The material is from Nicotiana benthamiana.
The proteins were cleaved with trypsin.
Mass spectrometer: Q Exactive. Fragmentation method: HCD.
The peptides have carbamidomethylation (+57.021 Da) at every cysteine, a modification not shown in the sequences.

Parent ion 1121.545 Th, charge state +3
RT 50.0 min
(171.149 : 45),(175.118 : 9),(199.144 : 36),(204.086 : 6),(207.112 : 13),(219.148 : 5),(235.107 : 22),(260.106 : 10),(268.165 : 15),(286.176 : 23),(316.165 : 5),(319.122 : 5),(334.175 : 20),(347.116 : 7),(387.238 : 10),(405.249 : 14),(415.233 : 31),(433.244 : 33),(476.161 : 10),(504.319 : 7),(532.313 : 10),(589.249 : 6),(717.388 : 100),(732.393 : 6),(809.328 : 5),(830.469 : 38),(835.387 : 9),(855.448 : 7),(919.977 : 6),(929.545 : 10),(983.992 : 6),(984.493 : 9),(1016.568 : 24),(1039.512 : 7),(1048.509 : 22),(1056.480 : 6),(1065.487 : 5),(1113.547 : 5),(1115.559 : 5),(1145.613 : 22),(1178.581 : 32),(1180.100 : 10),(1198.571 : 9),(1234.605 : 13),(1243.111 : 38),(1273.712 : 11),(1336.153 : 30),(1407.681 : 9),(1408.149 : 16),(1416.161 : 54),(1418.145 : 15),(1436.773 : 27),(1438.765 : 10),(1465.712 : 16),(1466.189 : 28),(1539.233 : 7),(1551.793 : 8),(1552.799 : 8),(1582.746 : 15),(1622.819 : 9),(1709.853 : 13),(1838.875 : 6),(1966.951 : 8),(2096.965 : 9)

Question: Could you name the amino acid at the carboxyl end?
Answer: Arginine, symbol R.

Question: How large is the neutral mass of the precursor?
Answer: That works out to 3361.613 Da: (m/z − 1.00728) × 3.

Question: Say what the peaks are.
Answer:
175.118	y1 +R
717.388	y7
830.469	y8 +L
929.545	y9 +V
1016.568	y10 +S
1145.613	y11 +E
1273.712	y12 +K
1436.773	y13 +Y
1551.793	y14 +D
1622.819	y15 +A
1709.853	y16 +S
855.448	y16^2
1966.951	y18 +EQ
983.992	y18^2
1048.509	y19^2 +E
1178.581	y21^2 +LF
1243.111	y22^2 +E
1336.153	y23^2 +W
1416.161	y24^2 +C
1465.712	y25^2 +V
1539.233	y26^2 +F
1582.746	y27^2 +S
199.144	b2 +VV
286.176	b3 +S
433.244	b4 +F
532.313	b5 +V
1039.512	y19-H2O^2
1113.547	y20-NH3^2
1234.605	y22-NH3^2
268.165	b3-H2O
415.233	b4-H2O
171.149	a2
405.249	a4
504.319	a5
1115.559	precursor-H2O^3
207.112	internal-SF-CO
235.107	internal-SF
260.106	internal-VC
316.165	internal-VSF-H2O
319.122	internal-CW-CO
334.175	internal-VSF
347.116	internal-CW
476.161	internal-CWE
984.493	y18^2 M+1
1552.799	y14 M+1

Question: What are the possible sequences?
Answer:
1. VVSFVCWELFEEQSADYKESVLPSSVTAR 99%

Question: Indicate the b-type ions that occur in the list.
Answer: b2, b3, b4 and b5.

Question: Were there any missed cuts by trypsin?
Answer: Yes: after K18 (1 in all).